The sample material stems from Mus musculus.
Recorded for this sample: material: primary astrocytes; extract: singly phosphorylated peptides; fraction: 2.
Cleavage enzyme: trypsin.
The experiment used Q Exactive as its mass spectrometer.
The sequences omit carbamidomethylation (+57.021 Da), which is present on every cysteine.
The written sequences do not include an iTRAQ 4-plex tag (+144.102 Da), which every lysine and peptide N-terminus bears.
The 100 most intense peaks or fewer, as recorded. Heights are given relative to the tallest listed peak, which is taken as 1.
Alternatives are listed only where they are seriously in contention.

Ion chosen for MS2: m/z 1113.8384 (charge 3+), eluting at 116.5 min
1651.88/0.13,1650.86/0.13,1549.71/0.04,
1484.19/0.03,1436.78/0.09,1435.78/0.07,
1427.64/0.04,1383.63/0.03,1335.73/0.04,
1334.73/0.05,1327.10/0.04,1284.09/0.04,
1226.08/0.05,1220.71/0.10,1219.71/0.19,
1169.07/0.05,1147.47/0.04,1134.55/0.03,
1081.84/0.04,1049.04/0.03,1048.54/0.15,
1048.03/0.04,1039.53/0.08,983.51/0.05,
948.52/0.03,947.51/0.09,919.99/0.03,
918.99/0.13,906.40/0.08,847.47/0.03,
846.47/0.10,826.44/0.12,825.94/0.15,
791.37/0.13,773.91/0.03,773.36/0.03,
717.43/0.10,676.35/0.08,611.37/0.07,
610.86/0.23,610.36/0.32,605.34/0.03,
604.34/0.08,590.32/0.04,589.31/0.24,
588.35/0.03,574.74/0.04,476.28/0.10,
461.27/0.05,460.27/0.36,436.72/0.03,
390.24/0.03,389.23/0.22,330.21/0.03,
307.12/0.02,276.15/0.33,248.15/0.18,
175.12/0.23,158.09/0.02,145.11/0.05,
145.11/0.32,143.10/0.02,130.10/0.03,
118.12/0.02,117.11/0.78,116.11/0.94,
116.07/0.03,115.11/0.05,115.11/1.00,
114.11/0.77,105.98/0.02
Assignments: tag reporter = 115.11, tag reporter = 116.11, tag reporter = 117.11, tag reporter = 114.11, b3 = 460.27, b1 = 276.15, cleaved tag = 145.11, y9++ = 610.36, b4 = 589.31, y9++ iso1 = 610.86, y1 = 175.12, b2 = 389.23, y9 = 1219.71, a1 = 248.15, y13++ = 825.94, b6 = 791.37, y15++ = 918.99, y13++ iso1 = 826.44, y4 = 476.28, y6 = 717.43, y7 = 846.47, y11 iso1 = 1436.78, y8 = 947.51, b7 = 906.40, y5 = 604.34, b5 = 676.35, y11 = 1435.78, y9++ iso2 = 611.37, b3 iso1 = 461.27, tag reporter = 115.11, y10 = 1334.73, y16++ = 983.51, y21-H3PO4++ = 1226.08, y23-H3PO4++ = 1327.10, b4 iso1 = 590.32, y10 iso1 = 1335.73, b10-H3PO4 = 1147.47, y17++ = 1048.03, y8 iso1 = 948.52, b6-H2O = 773.36, b23-H3PO4++ = 1383.63, y7 iso1 = 847.47, b2 iso1 = 390.24, y12-NH3++ = 773.91, y5 iso1 = 605.34, tag reporter iso1 = 118.12, y1-NH3 = 158.09
First choice: MLAESDDS[Phospho]GDEESVSQTDKTELQSTLR
Assignment confidence: almost certain, 99%
Alternatives: none close
Chemical formula: C126[13C]6H220N35[15N]2O59PS
Backbone bonds with an ion: 20 of 26
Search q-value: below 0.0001
Protein match: Oxysterol-binding protein 1 (Osbp, Q3B7Z2)
Protein positions: 184-210
Species: Mus musculus